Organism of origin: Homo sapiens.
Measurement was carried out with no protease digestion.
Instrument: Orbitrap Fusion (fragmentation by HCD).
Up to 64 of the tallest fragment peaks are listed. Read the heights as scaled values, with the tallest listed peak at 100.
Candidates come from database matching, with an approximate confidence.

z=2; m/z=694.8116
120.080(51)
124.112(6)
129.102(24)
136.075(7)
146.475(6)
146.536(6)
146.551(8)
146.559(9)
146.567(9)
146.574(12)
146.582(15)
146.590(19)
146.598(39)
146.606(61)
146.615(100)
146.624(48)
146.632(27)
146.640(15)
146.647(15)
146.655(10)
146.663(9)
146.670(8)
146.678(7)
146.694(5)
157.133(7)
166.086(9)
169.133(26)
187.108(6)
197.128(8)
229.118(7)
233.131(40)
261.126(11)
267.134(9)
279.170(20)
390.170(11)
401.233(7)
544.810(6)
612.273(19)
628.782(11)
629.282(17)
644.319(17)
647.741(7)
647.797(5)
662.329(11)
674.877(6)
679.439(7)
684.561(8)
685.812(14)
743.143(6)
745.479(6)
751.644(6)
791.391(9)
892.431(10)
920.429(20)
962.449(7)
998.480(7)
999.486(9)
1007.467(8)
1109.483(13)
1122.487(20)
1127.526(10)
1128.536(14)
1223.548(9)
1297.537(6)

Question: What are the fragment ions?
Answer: y1 (166.086), y2 (267.134), b3 (401.233), b5 (644.319), b6 (791.391), b7 (920.429), b8 (1007.467), b9 (1122.487), b10++ (612.273), a7 (892.431), precursor-H2O++ (685.812), immonium F (120.080)

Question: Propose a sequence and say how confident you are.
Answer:
- RIMQDFESDTF - 99%